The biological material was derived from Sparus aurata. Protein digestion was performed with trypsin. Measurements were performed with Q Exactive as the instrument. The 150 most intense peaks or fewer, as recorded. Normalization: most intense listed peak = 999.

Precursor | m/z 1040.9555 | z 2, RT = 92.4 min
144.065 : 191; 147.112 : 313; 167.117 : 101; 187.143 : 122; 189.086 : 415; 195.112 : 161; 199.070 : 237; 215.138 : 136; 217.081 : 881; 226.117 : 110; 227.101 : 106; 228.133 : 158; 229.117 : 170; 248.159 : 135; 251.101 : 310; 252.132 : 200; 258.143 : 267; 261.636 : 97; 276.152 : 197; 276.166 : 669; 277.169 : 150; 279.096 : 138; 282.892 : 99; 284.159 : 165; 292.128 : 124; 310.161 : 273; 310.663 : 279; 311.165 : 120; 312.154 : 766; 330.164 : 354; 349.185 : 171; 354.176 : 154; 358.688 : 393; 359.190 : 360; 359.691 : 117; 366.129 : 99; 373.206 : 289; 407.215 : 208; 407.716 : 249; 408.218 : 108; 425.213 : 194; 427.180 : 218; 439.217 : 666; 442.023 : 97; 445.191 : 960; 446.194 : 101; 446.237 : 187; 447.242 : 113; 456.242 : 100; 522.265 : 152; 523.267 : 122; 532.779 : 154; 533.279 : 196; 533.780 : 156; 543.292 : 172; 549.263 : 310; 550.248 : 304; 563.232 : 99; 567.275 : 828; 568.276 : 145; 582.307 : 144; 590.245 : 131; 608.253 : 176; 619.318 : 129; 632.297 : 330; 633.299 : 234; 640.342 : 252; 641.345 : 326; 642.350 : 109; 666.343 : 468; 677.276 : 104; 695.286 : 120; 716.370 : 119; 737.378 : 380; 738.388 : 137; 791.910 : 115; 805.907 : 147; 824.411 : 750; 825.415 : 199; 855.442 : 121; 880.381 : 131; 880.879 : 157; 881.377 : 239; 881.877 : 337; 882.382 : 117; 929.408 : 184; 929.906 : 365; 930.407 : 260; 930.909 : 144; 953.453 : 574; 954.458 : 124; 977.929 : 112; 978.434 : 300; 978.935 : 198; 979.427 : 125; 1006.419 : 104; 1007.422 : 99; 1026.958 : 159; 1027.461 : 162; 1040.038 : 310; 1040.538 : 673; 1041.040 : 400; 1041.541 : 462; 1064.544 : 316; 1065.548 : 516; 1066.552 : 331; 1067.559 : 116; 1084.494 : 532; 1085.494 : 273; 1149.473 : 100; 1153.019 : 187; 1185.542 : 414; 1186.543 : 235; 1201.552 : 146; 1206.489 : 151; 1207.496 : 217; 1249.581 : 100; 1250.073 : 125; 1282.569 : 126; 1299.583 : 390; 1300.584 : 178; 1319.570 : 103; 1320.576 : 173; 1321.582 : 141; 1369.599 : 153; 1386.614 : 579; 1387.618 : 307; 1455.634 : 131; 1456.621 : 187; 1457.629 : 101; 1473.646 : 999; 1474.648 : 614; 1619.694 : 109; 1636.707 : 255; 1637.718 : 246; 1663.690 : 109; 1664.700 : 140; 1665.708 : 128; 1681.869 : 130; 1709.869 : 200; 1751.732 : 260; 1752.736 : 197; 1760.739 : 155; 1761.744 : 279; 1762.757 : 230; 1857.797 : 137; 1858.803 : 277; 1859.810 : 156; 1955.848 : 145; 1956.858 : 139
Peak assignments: 147.112 [y1 +K] | 276.152 [y2 +E] | 439.217 [y3 +Y] | 567.275 [y4 +Q] | 666.343 [y5 +V] | 737.378 [y6 +A] | 824.411 [y7 +S] | 953.453 [y8 +E] | 1084.494 [y9 +M] | 1185.542 [y10 +T] | 1299.583 [y11 +N] | 1386.614 [y12 +S] | 1473.646 [y13 +S] | 1636.707 [y14 +Y] | 1751.732 [y15 +D] | 217.081 [b2 +DT] | 330.164 [b3 +L] | 445.191 [b4 +D] | 608.253 [b5 +Y] | 695.286 [b6 +S] | 258.143 [y2-H2O] | 549.263 [y4-H2O] | 550.248 [y4-NH3] | 1369.599 [y12-NH3] | 1455.634 [y13-H2O] | 1456.621 [y13-NH3] | 1619.694 [y14-NH3] | 199.070 [b2-H2O] | 312.154 [b3-H2O] | 427.180 [b4-H2O] | 590.245 [b5-H2O] | 677.276 [b6-H2O] | 189.086 [a2] | 187.143 [internal TL-CO] | 215.138 [internal TL] | 228.133 [internal VQ] | 229.117 [internal LD] | 251.101 [internal YS] | 279.096 [internal DY] | 292.128 [internal QY] | 366.129 [internal DYS] | 446.194 [b4 M+1] | 568.276 [y4 M+1] | 738.388 [y6 M+1] | 825.415 [y7 M+1] | 954.458 [y8 M+1] | 1085.494 [y9 M+1] | 1186.543 [y10 M+1] | 1300.584 [y11 M+1] | 1387.618 [y12 M+1] | 1457.629 [y13-NH3 M+1] | 1474.648 [y13 M+1] | 1637.718 [y14 M+1] | 1752.736 [y15 M+1]
Proposed peptide: DTLDYSSNTMESAVQYEK (confidence 0.99)
Elemental formula: C87H133N21O36S
Calculated monoisotopic mass: 2079.8943 Da
Backbone bonds with an ion: 16 of 17
Protein match: Cysteine--tRNA ligase, cytoplasmic (CARS1, A0A671X7Q2)
Residues: 527-544
Residues whose order the peaks leave open: D1-T2